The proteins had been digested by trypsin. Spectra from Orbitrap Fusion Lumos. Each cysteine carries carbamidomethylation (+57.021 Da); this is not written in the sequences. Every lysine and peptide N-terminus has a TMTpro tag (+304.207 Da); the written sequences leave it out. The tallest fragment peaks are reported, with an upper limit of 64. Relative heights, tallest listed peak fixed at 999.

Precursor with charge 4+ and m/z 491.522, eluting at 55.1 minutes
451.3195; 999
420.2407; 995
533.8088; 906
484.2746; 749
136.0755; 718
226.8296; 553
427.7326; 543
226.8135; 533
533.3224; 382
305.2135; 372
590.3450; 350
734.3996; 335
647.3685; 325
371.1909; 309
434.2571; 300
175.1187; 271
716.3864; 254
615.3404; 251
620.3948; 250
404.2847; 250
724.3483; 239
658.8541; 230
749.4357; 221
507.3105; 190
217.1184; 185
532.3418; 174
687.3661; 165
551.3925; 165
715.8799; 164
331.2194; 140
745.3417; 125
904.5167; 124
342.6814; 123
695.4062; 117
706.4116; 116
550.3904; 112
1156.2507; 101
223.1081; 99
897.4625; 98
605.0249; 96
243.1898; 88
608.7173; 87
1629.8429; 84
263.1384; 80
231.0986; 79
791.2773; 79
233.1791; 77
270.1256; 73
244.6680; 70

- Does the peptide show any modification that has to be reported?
  Modifications to report: none.

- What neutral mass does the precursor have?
  Neutral mass = 4 × (m/z − 1.00728) = 1962.059 Da.

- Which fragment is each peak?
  {"imm(Y)": 136.0755, "y1": 175.1187, "internal YV": 263.1384, "tag ion": 305.2135, "y2": 331.2194, "y5++": 342.6814, "y6++": 371.1909, "b1": 420.2407, "y7++": 427.7326, "y8++": 484.2746, "b2": 533.3224, "y9++": 533.8088, "b3": 590.3450, "y10++": 615.3404, "b4": 647.3685, "y11++": 658.8541, "y12++": 687.3661, "y13++": 715.8799, "b5-H2O": 716.3864, "y6-NH3": 724.3483, "b5": 734.3996, "b6": 897.4625}

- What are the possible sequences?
  #1 DLGGSYVLIGHSERR [99%]

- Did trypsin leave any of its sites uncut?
  1 in total, after R14.